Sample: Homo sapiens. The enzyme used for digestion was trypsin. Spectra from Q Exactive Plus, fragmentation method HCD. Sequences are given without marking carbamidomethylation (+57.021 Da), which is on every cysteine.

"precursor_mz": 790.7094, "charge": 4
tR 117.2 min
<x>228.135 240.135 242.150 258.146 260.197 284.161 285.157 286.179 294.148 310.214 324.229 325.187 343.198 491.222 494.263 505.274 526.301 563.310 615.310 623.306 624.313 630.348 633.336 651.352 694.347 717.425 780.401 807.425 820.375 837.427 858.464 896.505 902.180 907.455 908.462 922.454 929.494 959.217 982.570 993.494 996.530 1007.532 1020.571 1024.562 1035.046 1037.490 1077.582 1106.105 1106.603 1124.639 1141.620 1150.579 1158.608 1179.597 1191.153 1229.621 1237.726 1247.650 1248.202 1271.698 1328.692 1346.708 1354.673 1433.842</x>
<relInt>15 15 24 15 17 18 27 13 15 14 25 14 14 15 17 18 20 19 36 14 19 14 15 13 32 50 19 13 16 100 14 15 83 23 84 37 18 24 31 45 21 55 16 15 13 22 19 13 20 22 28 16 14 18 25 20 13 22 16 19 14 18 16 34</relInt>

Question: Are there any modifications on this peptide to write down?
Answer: No.

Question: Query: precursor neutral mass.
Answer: Multiplying (m/z − 1.00728) by 4 gives a neutral mass of 3158.808 Da.

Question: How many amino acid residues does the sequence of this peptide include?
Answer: The peptide has 28 residues.

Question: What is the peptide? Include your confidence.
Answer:
1. TLAGLPLLVAYKEDEIPVLKDELIHELK [near certain, 99%]

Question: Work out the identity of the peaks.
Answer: 242.150 is int LAG, 260.197 is y2, 286.179 is b3, 310.214 is int IPV, 324.229 is int LPL, 325.187 is b4-H2O, 343.198 is b4, 526.301 is y4, 717.425 is y12²⁺, 902.180 is y23³⁺, 982.570 is y26³⁺, 996.530 is y8, 1024.562 is y17²⁺, 1106.105 is y18²⁺, 1106.603 is y18²⁺+i, 1124.639 is y9, 1141.620 is y19²⁺, 1191.153 is y20²⁺, 1237.726 is y10, 1433.842 is y12
Likely interfering peptide: LKGYTSWAIGLSVADLAESIM[Oxidation]K (3+, m/z 790.43): 294.148 is y2, 494.263 is y4, 623.306 is y5, 694.347 is y6, 922.454 is y8, 993.494 is y9, 1077.582 is b10, 1179.597 is y11